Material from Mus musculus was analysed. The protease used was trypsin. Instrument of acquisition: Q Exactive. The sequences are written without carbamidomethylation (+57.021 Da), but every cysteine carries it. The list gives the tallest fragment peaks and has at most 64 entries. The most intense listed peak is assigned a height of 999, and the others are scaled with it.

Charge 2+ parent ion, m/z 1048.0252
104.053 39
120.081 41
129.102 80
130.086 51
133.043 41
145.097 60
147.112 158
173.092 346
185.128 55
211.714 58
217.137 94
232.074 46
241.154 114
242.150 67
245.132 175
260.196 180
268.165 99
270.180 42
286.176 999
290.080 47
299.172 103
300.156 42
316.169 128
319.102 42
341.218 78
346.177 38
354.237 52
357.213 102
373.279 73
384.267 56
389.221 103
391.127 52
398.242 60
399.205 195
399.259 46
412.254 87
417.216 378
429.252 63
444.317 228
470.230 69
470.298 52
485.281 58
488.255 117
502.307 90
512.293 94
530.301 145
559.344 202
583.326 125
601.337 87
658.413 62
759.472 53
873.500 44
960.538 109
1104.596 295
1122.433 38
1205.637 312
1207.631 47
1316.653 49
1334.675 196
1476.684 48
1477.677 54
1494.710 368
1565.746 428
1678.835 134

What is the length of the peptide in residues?
It contains 20 residues.

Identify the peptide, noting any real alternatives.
{"TALMLACETGSSNTVDALIK": 0.99}

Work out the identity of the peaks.
Imm-M 104.053
y1-H2O 129.102
y1-NH3 130.086
Imm-C(cam) 133.043
a2 145.097
y1 147.112
b2 173.092
AL internal 185.128
LM-CO internal 217.137
AC internal 232.074
LM internal 245.132
y2 260.196
b3-H2O 268.165
b3 286.176
CE internal 290.080
DAL internal 300.156
ALM internal 316.169
y3 373.279
a4 389.221
CET internal 391.127
b4-H2O 399.205
b4 417.216
ALML internal 429.252
y4 444.317
a5 502.307
b5-H2O 512.293
b5 530.301
y5 559.344
b6-H2O 583.326
b6 601.337
y6 658.413
y8 873.500
y9 960.538
y11 1104.596
y12 1205.637
y13 1334.675
y14-NH3 1477.677
y14 1494.710
y15 1565.746
y16 1678.835

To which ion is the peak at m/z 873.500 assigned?
Assignment for m/z 873.500: y8, i.e. the last 8 residues (NTVDALIK), charge 1+.

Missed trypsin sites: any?
No, none.

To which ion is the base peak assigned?
The signal at m/z 286.176 is annotated b3: the first 3 residues (TAL), charge 1+.

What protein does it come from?
Ankycorbin (Rai14, Q9EP71), residues 187 to 206.